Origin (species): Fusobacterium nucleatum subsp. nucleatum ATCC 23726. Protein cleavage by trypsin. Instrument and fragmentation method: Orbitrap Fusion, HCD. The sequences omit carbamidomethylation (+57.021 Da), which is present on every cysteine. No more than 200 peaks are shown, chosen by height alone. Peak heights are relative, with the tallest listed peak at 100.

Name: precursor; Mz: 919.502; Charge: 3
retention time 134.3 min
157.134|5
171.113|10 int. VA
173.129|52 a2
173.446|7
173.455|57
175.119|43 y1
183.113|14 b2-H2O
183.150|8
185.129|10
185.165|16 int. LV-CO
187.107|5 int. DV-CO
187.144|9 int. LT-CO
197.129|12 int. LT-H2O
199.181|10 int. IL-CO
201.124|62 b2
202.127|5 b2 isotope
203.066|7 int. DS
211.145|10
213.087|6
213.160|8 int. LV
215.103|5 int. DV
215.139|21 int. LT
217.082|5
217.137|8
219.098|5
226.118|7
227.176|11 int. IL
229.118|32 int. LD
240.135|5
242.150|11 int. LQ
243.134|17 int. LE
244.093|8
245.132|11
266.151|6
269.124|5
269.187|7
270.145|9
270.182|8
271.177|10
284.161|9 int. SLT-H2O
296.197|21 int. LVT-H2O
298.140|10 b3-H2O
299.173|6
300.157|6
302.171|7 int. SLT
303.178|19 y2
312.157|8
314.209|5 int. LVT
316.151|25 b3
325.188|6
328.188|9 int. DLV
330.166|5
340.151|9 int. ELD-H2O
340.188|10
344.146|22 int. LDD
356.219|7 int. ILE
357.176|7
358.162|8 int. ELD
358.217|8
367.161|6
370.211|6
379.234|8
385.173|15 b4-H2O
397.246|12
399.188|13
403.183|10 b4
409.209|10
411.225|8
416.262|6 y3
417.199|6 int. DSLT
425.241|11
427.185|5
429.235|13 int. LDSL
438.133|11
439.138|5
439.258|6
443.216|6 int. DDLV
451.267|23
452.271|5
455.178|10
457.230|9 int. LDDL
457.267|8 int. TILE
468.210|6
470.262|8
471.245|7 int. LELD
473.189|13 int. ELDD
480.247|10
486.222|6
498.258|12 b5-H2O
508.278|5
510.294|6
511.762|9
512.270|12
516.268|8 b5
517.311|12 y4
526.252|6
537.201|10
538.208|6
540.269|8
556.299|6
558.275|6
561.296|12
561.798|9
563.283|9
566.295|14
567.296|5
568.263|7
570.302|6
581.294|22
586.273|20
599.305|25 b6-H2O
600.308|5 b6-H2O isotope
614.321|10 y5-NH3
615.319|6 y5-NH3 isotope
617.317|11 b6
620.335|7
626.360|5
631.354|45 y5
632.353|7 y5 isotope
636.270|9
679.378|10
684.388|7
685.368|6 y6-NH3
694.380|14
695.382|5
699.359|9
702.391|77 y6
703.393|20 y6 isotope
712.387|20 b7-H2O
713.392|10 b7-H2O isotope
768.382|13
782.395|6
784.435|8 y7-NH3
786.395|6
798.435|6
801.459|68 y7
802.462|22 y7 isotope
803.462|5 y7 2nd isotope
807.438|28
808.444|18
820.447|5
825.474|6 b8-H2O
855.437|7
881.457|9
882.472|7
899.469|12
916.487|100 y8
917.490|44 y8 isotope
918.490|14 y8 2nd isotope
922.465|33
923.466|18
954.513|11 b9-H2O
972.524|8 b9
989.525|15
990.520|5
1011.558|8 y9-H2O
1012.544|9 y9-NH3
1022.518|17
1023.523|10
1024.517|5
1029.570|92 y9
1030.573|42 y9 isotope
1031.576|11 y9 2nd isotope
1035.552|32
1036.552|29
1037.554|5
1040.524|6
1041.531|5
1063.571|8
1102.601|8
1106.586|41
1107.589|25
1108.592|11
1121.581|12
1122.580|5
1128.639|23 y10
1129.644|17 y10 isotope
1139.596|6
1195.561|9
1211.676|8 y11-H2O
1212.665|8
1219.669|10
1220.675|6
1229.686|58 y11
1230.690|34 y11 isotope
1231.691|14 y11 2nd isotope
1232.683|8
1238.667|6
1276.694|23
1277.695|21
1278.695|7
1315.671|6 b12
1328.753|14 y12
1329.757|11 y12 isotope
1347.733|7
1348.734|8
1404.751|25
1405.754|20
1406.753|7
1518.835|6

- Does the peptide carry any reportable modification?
  No, none.

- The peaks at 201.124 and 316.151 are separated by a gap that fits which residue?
  The observed gap, 115.027, agrees with the residue mass of aspartate (D), 115.027.

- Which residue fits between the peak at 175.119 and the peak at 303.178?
  The spacing of 128.059 matches glutamine (Q), whose residue mass is 128.059.

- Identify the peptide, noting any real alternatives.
  SLDSLTILELDDLVTVLDVANTLQR 99%

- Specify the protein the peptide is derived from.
  DNA integrity scanning protein DisA (disA, Q8RGW9), residues 165 to 189.

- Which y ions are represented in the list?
  y1, y2, y3, y4, y5, y6, y7, y8, y9, y10, y11 and y12.

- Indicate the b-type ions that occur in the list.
  b2, b3, b4, b5, b6, b9 and b12.

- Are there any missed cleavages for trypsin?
  None.